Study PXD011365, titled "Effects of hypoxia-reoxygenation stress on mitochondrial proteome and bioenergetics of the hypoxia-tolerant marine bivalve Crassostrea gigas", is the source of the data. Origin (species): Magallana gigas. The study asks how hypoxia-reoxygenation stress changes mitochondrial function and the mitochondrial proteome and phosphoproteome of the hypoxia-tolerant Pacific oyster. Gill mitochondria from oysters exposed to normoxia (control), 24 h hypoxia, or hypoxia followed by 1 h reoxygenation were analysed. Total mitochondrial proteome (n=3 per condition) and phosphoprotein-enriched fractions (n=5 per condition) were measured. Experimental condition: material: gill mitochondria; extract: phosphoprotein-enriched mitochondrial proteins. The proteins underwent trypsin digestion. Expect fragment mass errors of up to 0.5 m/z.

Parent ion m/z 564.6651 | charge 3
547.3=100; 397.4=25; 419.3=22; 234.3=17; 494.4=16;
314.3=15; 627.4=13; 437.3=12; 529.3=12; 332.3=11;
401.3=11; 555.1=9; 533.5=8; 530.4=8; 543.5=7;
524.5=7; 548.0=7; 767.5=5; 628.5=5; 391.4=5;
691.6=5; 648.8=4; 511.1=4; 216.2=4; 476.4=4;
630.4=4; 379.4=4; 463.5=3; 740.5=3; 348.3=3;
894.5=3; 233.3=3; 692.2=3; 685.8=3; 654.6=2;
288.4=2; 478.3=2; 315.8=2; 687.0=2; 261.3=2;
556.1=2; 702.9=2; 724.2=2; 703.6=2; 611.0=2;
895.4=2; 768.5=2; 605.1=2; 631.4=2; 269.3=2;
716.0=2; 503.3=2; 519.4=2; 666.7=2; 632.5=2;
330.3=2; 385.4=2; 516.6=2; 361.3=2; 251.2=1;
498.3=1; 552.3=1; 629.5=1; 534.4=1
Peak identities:
y2: 288.4
y5: 627.4
y5^2+: 314.3
y6: 740.5
y8^2+: 463.5
y12^2+: 654.6
b7: 767.5
b10^2+: 533.5
y5 13C: 628.5
b7 13C: 768.5
Proposed sequence: RIDLGPDGKLPLEIR
Confidence in the match: confident, 99%
Elemental formula: C75H130N22O22
Bonds covered: 5 of 14
Observed mass: 1690.973 Da